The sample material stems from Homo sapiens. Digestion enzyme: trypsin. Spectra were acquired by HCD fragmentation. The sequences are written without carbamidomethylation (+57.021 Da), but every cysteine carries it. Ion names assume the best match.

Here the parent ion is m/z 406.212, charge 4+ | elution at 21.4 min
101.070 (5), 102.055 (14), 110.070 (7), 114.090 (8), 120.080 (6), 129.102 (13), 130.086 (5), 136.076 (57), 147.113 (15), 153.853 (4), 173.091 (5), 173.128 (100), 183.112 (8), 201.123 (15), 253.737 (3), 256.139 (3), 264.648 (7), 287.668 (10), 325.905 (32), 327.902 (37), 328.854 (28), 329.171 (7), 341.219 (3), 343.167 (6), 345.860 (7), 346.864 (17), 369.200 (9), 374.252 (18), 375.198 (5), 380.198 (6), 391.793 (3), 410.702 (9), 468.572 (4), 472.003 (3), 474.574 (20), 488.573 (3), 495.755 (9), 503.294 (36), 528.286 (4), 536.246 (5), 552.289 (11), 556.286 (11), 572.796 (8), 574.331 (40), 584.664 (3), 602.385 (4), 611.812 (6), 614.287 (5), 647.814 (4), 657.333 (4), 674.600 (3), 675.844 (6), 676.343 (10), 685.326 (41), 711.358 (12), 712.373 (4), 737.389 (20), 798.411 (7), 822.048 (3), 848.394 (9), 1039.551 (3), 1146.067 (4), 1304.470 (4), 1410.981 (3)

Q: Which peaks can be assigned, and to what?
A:
| m/z | ion |
|---|---|
| 147.113 | y1 |
| 374.252 | y3 |
| 503.294 | y4 |
| 574.331 | y5 |
| 287.668 | y5(2+) |
| 737.389 | y6 |
| 369.200 | y6(2+) |
| 611.812 | y10(2+) |
| 675.844 | y11(2+) |
| 711.358 | y12(2+) |
| 474.574 | y12(3+) |
| 201.123 | b2 |
| 129.102 | y1-H2O |
| 130.086 | y1-NH3 |
| 183.112 | b2-H2O |
| 173.128 | a2 |
| 101.070 | imm. Q |
| 102.055 | imm. E |
| 136.076 | imm. Y |

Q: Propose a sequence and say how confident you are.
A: SLAQREAEYAEARK
Match confidence: 0.99

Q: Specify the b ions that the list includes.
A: b2.